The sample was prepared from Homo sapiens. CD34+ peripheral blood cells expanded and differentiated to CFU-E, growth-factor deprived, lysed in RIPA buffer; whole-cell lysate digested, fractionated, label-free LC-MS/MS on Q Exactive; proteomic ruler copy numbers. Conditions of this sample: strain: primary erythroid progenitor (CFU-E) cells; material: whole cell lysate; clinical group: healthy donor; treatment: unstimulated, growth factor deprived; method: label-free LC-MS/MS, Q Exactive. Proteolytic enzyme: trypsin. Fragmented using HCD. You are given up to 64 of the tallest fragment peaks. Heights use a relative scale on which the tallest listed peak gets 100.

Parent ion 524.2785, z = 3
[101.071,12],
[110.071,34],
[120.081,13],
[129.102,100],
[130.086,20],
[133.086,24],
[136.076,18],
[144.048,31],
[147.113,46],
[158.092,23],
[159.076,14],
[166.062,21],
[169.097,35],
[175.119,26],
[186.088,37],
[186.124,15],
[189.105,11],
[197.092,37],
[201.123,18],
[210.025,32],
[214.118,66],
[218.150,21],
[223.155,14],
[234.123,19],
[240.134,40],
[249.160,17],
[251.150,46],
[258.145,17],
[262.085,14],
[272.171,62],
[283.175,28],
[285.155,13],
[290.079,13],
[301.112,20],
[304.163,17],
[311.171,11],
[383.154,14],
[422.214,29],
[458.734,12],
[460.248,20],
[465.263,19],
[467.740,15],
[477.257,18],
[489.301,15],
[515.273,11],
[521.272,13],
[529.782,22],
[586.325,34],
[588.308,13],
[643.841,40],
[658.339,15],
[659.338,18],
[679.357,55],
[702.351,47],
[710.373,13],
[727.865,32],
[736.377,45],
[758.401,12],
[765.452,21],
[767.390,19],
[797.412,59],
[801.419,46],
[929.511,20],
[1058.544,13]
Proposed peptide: VNADIEKVNQNQAK
P(correct): 99%
Mods: none
Theoretical neutral mass: 1569.8111 Da
Explained intensity: 48%
Bond coverage: 12 of 13
Assignments: 129.102 = y1-H2O, 214.118 = b2, 679.357 = y12²⁺, 702.351 = y6, 147.113 = y1, 801.419 = y7, 736.377 = y13²⁺, 643.841 = y11²⁺, 197.092 = b2-NH3, 586.325 = y10²⁺, 727.865 = y13-NH3²⁺, 529.782 = y9²⁺, 218.150 = y2, 301.112 = internal NAD, 130.086 = y1-NH3, 460.248 = y4, 929.511 = y8, 465.263 = y8²⁺, 201.123 = y2-NH3, 186.124 = a2, 383.154 = b4-NH3, 1058.544 = y9, 521.272 = y9-NH3²⁺, 285.155 = b3, 588.308 = y5, 101.071 = imm. Q